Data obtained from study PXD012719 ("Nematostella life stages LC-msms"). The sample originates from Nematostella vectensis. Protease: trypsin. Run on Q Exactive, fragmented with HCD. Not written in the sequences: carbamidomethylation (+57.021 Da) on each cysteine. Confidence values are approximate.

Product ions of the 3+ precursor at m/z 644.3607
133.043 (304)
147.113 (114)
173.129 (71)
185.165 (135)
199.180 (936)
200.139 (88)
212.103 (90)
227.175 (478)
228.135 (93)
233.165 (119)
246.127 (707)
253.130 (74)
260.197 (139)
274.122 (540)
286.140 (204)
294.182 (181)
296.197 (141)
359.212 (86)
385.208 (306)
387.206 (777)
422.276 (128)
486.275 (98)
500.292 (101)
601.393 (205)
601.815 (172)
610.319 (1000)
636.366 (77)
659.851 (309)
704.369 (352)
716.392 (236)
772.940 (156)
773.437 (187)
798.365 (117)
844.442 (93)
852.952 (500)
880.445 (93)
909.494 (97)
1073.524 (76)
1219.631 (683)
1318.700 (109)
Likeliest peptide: LLCIIVPNKEDVDKFK, confident
Mods: only the fixed ones | Calculated mass: 1930.0598 Da | Intensity explained: 78% | Species: Nematostella vectensis | Observed mass: 1930.060 Da | Order taken from the database: P7-K9, E10-D11, V12-D13
Peak labels:
* 133.043 = Imm-C(cam)
* 147.113 = y1
* 199.180 = a2
* 212.103 = int. PN
* 227.175 = b2
* 246.127 = int. LC-CO
* 274.122 = int. LC
* 294.182 = y2
* 359.212 = a3
* 387.206 = b3
* 422.276 = y3
* 486.275 = int. CIIV
* 500.292 = b4
* 610.319 = y10++
* 636.366 = y5
* 659.851 = y11++
* 716.392 = y12++
* 772.940 = y13++
* 773.437 = y13++ isotope
* 844.442 = y14-NH3++
* 852.952 = y14++
* 880.445 = y7
* 909.494 = y15++
* 1219.631 = y10
* 1318.700 = y11